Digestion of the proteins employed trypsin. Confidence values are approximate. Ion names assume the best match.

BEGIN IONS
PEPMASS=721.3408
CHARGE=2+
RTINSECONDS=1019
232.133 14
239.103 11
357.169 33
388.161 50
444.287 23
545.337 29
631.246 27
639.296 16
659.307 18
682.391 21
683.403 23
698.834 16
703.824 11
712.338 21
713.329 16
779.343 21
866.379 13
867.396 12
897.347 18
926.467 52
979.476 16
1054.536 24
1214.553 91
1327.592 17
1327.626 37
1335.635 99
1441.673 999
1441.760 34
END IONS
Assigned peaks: {"y4": 444.29, "y5": 545.34, "y6": 682.39, "y8": 926.47, "y10": 1054.54, "y11": 1214.55, "y12": 1327.63, "b3": 388.16, "b6": 631.25, "b8": 897.35, "y9-H2O": 979.48, "p-H2O²⁺": 712.34, "p": 1441.67}
Candidate: (cam)-GLC(cam)GADEHTIVGR
Chance of being right: 0.85
Formula: C58H96N20O21S
Share of listed intensity explained: 80%
Bonds covered: 8 of 12
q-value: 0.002
Measured neutral mass: 1440.667 Da
Stretches of unproven order: G4-A5, I10-R13